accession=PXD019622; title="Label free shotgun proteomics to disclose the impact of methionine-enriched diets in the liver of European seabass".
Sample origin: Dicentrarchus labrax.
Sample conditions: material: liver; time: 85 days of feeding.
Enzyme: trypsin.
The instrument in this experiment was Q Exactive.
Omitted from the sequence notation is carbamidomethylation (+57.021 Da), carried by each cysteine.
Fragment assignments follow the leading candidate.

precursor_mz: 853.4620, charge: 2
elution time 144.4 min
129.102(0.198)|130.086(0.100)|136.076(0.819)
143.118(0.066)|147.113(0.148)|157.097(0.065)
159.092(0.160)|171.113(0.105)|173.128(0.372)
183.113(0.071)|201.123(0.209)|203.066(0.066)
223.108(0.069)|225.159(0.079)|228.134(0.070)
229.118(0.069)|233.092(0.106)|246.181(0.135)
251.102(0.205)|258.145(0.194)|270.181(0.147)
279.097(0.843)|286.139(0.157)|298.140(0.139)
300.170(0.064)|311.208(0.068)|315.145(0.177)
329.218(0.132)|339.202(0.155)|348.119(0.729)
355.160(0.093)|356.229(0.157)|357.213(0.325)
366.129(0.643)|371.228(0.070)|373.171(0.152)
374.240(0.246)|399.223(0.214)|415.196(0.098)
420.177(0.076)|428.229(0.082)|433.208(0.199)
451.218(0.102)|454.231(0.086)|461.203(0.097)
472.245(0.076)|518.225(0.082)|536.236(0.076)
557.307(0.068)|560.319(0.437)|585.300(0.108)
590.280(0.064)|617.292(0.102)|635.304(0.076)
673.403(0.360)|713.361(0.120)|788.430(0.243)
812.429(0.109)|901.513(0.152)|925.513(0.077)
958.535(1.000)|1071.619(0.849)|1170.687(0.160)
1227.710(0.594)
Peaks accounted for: 147.113 is y1, 246.181 is y2, 374.240 is y3, 560.319 is y4, 673.403 is y5, 788.430 is y6, 901.513 is y7, 958.535 is y8, 1071.619 is y9, 1170.687 is y10, 1227.710 is y11, 279.097 is b2, 366.129 is b3, 536.236 is b5, 635.304 is b6, 129.102 is y1-18, 130.086 is y1-17, 356.229 is y3-18, 357.213 is y3-17, 348.119 is b3-18, 461.203 is b4-18, 518.225 is b5-18, 617.292 is b6-18, 251.102 is a2, 143.118 is int. IG-28, 157.097 is int. GV, 171.113 is int. IG, 173.128 is int. SI-28, 183.113 is int. SI-18, 201.123 is int. SI, 203.066 is int. DS, 228.134 is int. QV, 229.118 is int. LD, 258.145 is int. SIG, 270.181 is int. IGV, 286.139 is int. GLD, 300.170 is int. LW, 315.145 is int. WQ, 373.171 is int. DSIG, 399.223 is int. IGLD, 415.196 is int. DLW, 428.229 is int. LWQ, 136.076 is imm. Y, 159.092 is imm. W
Interpretation: YDSIGVIGLDLWQVK
Match probability: 99%
Next best: none in contention
Modified residues: none
Formula: C80H124N18O23
Cleavages seen: 13 of 14
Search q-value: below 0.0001
From protein: Calreticulin (A0A8P4GRU2)
Protein's organism: Dicentrarchus labrax
Observed mass: 1704.909 Da
Residues whose order the peaks leave open: Y1-D2